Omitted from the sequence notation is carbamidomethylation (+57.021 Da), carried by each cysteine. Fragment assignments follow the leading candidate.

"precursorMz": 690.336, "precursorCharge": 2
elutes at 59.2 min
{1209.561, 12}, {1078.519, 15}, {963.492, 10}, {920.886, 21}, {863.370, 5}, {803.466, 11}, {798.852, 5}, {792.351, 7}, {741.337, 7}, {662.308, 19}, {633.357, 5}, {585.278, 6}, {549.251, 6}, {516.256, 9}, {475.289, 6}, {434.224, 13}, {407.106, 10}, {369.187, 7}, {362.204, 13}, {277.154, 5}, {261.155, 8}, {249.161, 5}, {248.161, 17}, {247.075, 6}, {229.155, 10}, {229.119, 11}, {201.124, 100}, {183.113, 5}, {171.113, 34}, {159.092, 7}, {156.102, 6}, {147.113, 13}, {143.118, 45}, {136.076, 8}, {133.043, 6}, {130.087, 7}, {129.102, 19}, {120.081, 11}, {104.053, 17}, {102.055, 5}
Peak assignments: 147.113 is y1, 261.155 is y2, 362.204 is y3, 475.289 is y4, 633.357 is y6, 803.466 is y8, 963.492 is y9, 1078.519 is y10, 1209.561 is y11, 171.113 is b2, 129.102 is y1-H2O, 130.087 is y1-NH3, 143.118 is a2, 407.106 is internal-MDC, 104.053 is M immonium, 133.043 is C(cam) immonium
Candidate peptides: {"AVMDCLGSALTNK": 0.99}
Chemical formula: C56H98N16O20S2; Explained intensity: 43%; Bond coverage: 9 of 12; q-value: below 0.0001; Source protein: Serine hydroxymethyltransferase (SHMT2, D8LFD6); Position in protein: 50-62; Measured neutral mass: 1378.657 Da

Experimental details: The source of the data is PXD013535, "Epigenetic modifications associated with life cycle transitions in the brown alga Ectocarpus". organism=Ectocarpus siliculosus. Conditions of this sample: strain: Ec32; material: histones from isolated nuclei; extract: acid-extracted histones, SDS-PAGE gel band, protease digest. Proteins were proteolysed with trypsin. MS2 spectra: HCD, acquired on Q Exactive HF-X.